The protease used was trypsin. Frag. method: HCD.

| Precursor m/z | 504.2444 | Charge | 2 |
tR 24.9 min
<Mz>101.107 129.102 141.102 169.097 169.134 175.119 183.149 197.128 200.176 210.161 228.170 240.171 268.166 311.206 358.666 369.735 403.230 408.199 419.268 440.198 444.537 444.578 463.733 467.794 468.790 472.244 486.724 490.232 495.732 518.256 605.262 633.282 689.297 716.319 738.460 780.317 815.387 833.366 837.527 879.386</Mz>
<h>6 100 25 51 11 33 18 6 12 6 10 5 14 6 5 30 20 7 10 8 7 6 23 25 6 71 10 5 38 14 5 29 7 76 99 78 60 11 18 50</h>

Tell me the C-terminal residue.
Arginine, R.

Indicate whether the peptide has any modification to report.
Yes, the peptide carries oxidation on M3.

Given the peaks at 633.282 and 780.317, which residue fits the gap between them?
Gap 147.035: methionine (M) with oxidation, residue mass 147.035.

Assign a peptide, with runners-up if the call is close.
KVM[+15.9949]DDLDR, 99%

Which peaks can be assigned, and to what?
175.119: y1 +R, 403.230: y3 +LD, 518.256: y4 +D, 633.282: y5 +D, 780.317: y6 +M[+15.9949], 879.386: y7 +V, 440.198: y7^2+, 228.170: b2 +KV, 490.232: b4 +M[+15.9949]D, 605.262: b5 +D, 833.366: b7 +LD, 716.319: y6-CH4SO, 815.387: y7-CH4SO, 408.199: y7-CH4SO^2+, 210.161: b2-H2O, 311.206: b3-CH4SO, 101.107: a1, 200.176: a2, 472.244: p-CH4SO^2+, 495.732: p-NH3^2+

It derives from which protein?
Alanine--tRNA ligase, cytoplasmic (AARS1, P49588), residues 824 to 831.

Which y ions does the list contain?
y1, y3, y4, y5, y6 and y7.

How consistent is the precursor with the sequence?
We calculate m/z 504.2449, so the error is -1.1 ppm.